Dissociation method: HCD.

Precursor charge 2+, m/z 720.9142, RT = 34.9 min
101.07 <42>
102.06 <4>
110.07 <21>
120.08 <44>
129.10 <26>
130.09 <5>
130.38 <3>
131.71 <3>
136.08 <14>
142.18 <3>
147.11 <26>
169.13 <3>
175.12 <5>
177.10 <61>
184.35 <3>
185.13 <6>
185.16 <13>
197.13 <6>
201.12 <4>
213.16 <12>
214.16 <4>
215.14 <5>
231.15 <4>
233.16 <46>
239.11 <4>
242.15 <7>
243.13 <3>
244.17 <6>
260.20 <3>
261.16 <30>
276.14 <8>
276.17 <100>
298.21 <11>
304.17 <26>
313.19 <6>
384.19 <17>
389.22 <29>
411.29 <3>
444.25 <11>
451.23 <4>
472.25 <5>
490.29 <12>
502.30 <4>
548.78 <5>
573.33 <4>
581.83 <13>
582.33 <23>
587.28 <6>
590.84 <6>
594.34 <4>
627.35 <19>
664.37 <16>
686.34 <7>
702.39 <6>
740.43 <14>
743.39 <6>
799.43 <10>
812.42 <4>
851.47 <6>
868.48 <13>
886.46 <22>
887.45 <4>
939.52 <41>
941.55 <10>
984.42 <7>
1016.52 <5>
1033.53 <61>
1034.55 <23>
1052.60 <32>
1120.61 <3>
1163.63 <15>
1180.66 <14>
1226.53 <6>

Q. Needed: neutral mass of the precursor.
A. Mass (neutral) 1439.814 Da, computed as (m/z − 1.00728) × 2.

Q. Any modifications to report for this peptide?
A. No, none to report.

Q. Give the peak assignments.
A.
147.11,y1
490.29,y4
627.35,y5
740.43,y6
868.48,y7
939.52,y8
1180.66,y10
590.84,y10²⁺
664.37,y11²⁺
261.16,b2
389.22,b3
502.30,b4
573.33,b5
1052.60,b9
129.10,y1-H2O
130.09,y1-NH3
851.47,y7-NH3
1163.63,y10-NH3
581.83,y10-H2O²⁺
582.33,y10-NH3²⁺
233.16,a2
185.13,int. LA
197.13,int. TL-H2O
214.16,int. QL-CO
215.14,int. TL
239.11,int. HT
242.15,int. QL
243.13,int. LE
313.19,int. QLA
101.07,imm(Q)
102.06,imm(E)
110.07,imm(H)
120.08,imm(F)

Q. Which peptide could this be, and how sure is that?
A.
* LFQLAQLHTLEK (very strong)

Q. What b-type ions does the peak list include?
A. b2, b3, b4, b5 and b9.

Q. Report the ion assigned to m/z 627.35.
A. m/z: 627.35 | Ion: y5 | Description: the last 5 residues (HTLEK), charge 1+

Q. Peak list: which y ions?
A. y1, y4, y5, y6, y7, y8, y10 and y11.